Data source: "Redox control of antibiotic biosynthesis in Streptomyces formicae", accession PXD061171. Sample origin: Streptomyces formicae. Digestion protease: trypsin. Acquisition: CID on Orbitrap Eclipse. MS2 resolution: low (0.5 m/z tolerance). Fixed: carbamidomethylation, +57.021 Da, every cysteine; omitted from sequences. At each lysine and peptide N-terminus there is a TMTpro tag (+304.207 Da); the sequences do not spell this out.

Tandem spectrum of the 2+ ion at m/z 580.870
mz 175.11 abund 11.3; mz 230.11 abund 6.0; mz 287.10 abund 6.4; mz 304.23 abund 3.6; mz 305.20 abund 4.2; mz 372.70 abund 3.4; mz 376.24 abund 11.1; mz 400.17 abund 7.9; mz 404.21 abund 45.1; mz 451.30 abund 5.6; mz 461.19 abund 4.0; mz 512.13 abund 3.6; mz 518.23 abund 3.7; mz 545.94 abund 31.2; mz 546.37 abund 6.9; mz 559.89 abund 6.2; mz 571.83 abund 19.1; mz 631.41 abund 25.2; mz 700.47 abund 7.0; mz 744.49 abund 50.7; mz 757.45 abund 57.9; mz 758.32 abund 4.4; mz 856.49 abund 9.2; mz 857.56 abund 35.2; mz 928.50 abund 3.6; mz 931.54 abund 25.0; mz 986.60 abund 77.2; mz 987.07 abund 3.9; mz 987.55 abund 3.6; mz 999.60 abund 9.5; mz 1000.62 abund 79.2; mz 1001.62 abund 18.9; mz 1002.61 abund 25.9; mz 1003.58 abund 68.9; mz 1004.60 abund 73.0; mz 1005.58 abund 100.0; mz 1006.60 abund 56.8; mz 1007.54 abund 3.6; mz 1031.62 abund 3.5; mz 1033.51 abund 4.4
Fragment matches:
ion	m/z
y1	175.11
y2-NH3	287.10
y2	304.23
a1	376.24
y3-NH3	400.17
b1	404.21
b2	461.19
b3	518.23
precursor-H2O++	571.83
b4	631.41
y6	700.47
b5	744.49
y7	757.45
y7 iso1	758.32
b6	857.56
b7	986.60
Likeliest peptide: VGGLLIER - high, 99%
Formula: C46[13C]7H94N12[15N]2O14 | Measured neutral mass: 1159.725 Da | Order taken from the database: none